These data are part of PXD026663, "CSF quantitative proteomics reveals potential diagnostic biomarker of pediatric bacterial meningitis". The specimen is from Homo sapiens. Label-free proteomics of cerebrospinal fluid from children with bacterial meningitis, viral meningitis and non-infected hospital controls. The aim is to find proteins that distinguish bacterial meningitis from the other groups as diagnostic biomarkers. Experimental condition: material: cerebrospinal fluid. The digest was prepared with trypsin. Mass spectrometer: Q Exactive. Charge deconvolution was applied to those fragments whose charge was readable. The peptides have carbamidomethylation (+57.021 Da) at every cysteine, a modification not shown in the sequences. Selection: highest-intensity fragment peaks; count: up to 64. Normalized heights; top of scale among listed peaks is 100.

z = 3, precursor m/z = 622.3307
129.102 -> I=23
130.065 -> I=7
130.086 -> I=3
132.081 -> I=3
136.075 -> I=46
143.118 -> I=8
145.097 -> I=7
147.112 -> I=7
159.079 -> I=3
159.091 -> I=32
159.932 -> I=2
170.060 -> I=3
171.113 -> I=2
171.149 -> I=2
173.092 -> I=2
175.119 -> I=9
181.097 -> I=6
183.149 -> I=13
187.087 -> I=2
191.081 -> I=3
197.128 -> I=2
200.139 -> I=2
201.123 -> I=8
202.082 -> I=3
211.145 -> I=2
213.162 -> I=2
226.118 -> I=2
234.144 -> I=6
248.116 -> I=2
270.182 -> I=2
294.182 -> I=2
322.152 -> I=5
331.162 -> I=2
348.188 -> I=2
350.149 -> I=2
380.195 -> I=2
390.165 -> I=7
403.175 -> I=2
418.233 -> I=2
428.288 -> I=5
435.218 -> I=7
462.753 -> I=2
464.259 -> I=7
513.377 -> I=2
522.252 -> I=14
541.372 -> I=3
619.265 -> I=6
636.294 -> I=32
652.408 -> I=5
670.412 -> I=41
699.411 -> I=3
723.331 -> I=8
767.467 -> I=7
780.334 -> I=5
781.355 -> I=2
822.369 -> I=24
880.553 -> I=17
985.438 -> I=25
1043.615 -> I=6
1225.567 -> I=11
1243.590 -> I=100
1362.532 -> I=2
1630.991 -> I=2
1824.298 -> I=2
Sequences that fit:
* KSIVLEPIYWNSSNSK	near certain, 99%
Chemical formula: C85H133N21O26
Calculated monoisotopic mass: 1863.9731 Da
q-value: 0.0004
Protein: Ephrin-B2 (EFNB2, P52799)
Position in protein: 26-41
Species: Homo sapiens
Observed mass: 1863.970 Da
Order taken from the database: K1-V4
Annotated peaks: [(136.075, "Imm-Y"), (670.412, "b(6)"), (159.091, "Imm-W"), (636.294, "y(6)"), (985.438, "y(8)"), (822.369, "y(7)"), (129.102, "y(1)-H2O"), (880.553, "b(8)"), (522.252, "y(5)"), (183.149, "int PI-CO"), (201.123, "int SI"), (767.467, "b(7)"), (147.112, "y(1)"), (435.218, "y(4)"), (1043.615, "b(9)"), (234.144, "y(2)"), (619.265, "y(6)-NH3"), (322.152, "int YW-CO"), (428.288, "b(4)"), (652.408, "b(6)-H2O"), (541.372, "b(5)"), (130.086, "y(1)-NH3"), (202.082, "int NS"), (331.162, "y(3)-NH3"), (348.188, "y(3)"), (350.149, "int YW"), (403.175, "y(7)-NH3 2+"), (513.377, "a(5)"), (211.145, "int PI"), (213.162, "int IV")]